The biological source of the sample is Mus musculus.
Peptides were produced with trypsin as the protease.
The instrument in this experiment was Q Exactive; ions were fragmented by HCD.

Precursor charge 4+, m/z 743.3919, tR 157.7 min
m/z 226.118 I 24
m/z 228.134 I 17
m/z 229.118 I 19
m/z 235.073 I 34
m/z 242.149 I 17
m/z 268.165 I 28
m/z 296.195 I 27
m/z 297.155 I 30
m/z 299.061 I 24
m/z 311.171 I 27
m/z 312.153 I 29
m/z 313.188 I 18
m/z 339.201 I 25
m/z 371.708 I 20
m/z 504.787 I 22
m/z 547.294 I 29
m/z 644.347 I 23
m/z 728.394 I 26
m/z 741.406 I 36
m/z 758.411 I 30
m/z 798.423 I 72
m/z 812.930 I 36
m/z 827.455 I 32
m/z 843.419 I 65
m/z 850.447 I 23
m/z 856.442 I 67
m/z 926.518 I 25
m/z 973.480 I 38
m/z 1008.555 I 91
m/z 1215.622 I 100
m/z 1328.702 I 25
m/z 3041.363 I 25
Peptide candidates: {"ISALQSAGVVVSM[+15.9949]SPAQLGTTIYKEFEK": "90%"}
Modified residues: oxidation on M13
Chemical formula: C132H216N32O43S
Theoretical neutral mass: 2969.5420 Da
Mass error: -1.2 ppm
Cleavages seen: 9 of 27
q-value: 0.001
Protein: Succinate--CoA ligase [ADP/GDP-forming] subunit alpha, mitochondrial (Suclg1, Q9WUM5)
Position in protein: 315-342
Species: Mus musculus
Residues whose order the peaks leave open: I1-G8, S12-M13, P15-Q17, G19-I22, Y23-K28
Marked peaks: 228.13: internal AGV; 235.07: internal SM[+15.9949]; 242.15: internal LQ; 297.16: internal PAQ; 728.39: b8; 812.93: y14++; 827.46: b9; 843.42: y6; 856.44: y15++; 926.52: b10; 973.48: y17++; 1008.56: b11-NH3; 1215.62: y10; 1328.70: y11